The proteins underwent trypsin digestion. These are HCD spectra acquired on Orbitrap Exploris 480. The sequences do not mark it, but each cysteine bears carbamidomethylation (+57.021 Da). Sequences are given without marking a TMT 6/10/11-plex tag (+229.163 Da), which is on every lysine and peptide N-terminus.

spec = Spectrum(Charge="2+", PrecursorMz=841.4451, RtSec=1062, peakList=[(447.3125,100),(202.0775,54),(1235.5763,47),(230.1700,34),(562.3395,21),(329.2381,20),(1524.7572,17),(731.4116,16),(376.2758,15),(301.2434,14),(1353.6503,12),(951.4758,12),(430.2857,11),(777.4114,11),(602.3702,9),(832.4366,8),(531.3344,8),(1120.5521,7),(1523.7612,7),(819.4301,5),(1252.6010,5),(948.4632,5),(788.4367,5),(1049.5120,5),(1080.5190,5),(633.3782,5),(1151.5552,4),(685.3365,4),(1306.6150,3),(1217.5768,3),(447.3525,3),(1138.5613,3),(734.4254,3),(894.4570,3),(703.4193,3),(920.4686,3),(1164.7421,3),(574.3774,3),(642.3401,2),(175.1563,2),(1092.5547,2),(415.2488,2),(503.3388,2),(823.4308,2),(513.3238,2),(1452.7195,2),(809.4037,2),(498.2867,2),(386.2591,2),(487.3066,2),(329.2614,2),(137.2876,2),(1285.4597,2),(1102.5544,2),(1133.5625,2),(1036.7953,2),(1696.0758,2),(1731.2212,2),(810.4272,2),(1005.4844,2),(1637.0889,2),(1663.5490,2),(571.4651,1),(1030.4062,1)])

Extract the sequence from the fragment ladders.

A neutral mass of 1680.876 Da follows from the precursor at m/z 841.4451 with charge 2+.

Series: y; read from: C-terminus; start: water plus a proton (19.018):
y1 376.2758: +357.2580 = K(+229.16)
y2 447.3125: +71.0367 = A
y3 562.3395: +115.0270 = perhaps D
y4 633.3782: +71.0387 = A
y5 734.4254: +101.0472 = T
y6 894.4570: +160.0316 = C(+57.02)
y7 951.4758: +57.0188 = G
y8 1080.5190: +129.0432 = E
y9 1151.5552: +71.0362 = A
y10 1252.6010: +101.0458 = T
y11 1353.6503: +101.0493 = T
MH+ minus the last y ion: 328.23 = V with the terminal +229.16

The b ions, taken from the N-terminus, build up from a proton (1.007):
b1 329.2381: +328.2308 = V with the terminal +229.16
b2 430.2857: +101.0476 = T
b3 531.3344: +101.0487 = T
b4 602.3702: +71.0358 = A
b5 731.4116: +129.0414 = E
b6 788.4367: +57.0251 = G
b7 948.4632: +160.0265 = C(+57.02)
b8 1049.5120: +101.0488 = T
b9 1120.5521: +71.0401 = A
b10 1235.5763: +115.0242 = perhaps D
b11 1306.6150: +71.0387 = A
End of the b ladder to MH+ - H2O: 357.26 = K(+229.16)

From these steps alone: VTTAEGCTA<gap 115.0242>AK.

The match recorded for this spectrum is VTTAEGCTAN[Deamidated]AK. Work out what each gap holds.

- N[Deamidated]: calculated 115.027, observed 115.0242
Whole peptide: calculated 1680.876 Da, measured 1680.876.

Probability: 0.99
Ion assignments: 447.3125 is y2, 1235.5763 is b10, 230.1700 is intact tag, 562.3395 is y3, 329.2381 is b1, 731.4116 is b5, 376.2758 is y1, 301.2434 is a1, 1353.6503 is y11, 951.4758 is y7, 430.2857 is b2, 602.3702 is b4, 832.4366 is p-H2O^2, 531.3344 is b3, 1120.5521 is b9, 1252.6010 is y10, 948.4632 is b7, 788.4367 is b6, 1049.5120 is b8, 1080.5190 is y8, 633.3782 is y4, 1151.5552 is y9, 1306.6150 is b11, 1217.5768 is b10-H2O, 734.4254 is y5, 894.4570 is y6, 703.4193 is a5, 920.4686 is a7, 574.3774 is a4, 1092.5547 is a9, 503.3388 is a3, 513.3238 is b3-H2O